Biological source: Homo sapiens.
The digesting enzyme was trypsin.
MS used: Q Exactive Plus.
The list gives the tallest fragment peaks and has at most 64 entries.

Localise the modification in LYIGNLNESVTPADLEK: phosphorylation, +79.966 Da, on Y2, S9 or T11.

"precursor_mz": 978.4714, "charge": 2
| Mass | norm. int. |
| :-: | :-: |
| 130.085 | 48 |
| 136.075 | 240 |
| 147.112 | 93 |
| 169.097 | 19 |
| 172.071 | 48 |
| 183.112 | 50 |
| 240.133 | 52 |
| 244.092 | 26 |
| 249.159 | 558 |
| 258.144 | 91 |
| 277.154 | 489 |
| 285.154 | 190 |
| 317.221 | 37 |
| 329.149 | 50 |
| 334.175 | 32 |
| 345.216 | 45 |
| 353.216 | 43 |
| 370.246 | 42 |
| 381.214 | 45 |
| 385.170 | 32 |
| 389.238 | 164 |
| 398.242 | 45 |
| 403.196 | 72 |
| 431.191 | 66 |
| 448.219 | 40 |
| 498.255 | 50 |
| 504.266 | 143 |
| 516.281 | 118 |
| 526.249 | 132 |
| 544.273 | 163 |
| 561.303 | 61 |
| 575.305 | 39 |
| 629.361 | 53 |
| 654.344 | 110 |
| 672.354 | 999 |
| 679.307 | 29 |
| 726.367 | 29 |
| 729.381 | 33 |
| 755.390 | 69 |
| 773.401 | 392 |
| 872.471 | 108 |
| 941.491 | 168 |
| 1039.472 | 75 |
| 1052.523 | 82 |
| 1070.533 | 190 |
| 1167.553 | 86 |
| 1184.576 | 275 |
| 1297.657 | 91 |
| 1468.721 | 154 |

y7 at 773.401 and y8 at 872.471 can be matched with the modification on S9, but not with it on T11. It is S9, and not Y2, that fits b2 at 277.154, b5 at 561.303 and y9 at 1039.472. So it is S9: LYIGNLNES(ph)VTPADLEK.

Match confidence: 99%
Annotation:
672.354: y6
249.159: a2
277.154: b2
773.401: y7
1184.576: y11-H3PO4
136.075: immonium Y
285.154: int(IGN)
1070.533: y10-H3PO4
941.491: y9-H3PO4
389.238: y3
544.273: b5-NH3
1468.721: y14-H3PO4
504.266: y4
526.249: int(PADLE)
654.344: y6-H2O
872.471: y8
147.112: y1
1297.657: y12-H3PO4
258.144: y2-H2O
1039.472: y9
755.390: y7-H2O
561.303: b5
172.071: int(GN)
130.085: y1-NH3
398.242: int(IGNL)
448.219: int(YIGN)
575.305: y5
385.170: int(TPAD)
334.175: int(YIG)
244.092: int(NE)
169.097: int(PA)